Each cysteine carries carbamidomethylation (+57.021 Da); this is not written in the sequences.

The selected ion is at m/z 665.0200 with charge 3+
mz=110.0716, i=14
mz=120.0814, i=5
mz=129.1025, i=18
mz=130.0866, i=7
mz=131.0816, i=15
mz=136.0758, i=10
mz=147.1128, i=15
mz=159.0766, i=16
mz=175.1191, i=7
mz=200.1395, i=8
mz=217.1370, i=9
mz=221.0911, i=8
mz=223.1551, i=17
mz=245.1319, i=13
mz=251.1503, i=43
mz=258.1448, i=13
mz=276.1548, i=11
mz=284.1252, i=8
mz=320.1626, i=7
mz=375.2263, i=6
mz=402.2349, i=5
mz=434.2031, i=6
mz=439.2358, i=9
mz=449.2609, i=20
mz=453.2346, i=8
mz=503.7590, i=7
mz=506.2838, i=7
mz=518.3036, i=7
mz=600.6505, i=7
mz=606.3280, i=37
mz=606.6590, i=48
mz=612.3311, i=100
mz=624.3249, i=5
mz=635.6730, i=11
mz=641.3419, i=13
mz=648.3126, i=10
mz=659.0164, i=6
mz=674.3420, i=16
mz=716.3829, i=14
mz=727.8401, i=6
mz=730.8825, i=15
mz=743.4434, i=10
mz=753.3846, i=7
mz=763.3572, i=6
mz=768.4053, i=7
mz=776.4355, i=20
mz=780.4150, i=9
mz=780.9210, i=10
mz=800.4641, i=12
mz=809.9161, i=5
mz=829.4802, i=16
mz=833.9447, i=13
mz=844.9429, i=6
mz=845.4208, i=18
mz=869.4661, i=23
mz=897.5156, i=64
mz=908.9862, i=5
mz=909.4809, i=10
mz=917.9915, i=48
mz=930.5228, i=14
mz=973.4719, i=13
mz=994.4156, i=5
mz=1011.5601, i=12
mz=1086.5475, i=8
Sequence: ASPADLRTNHTLNNLVEK, 0.99
Mods: none | Formula: C84H141N27O29 | Matched intensity: 44% | Protein match: E3 ubiquitin-protein ligase TRIM35 (TRIM35, Q9UPQ4) | Position in protein: 64-81 | Taxon: Homo sapiens | Residues the ladder does not order: L6-H10
Fragment matches: immonium H at 110.07; y1-H2O at 129.10; y1-NH3 at 130.09; a2 at 131.08; y1 at 147.11; b2 at 159.08; y2-H2O at 258.14; y2 at 276.15; internal-PAD at 284.13; y3 at 375.23; y16+++ at 612.33; y17+++ at 641.34; precursor-H2O+++ at 659.02; y6 at 716.38; b14++ at 753.38; y13++ at 776.44; b15++ at 809.92; y7 at 829.48; y14++ at 833.94; y15++ at 869.47; y16-H2O++ at 908.99; y16-NH3++ at 909.48; y16++ at 917.99; y8 at 930.52

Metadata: Species sampled: Homo sapiens. Proteolysis was carried out with trypsin. These are HCD spectra.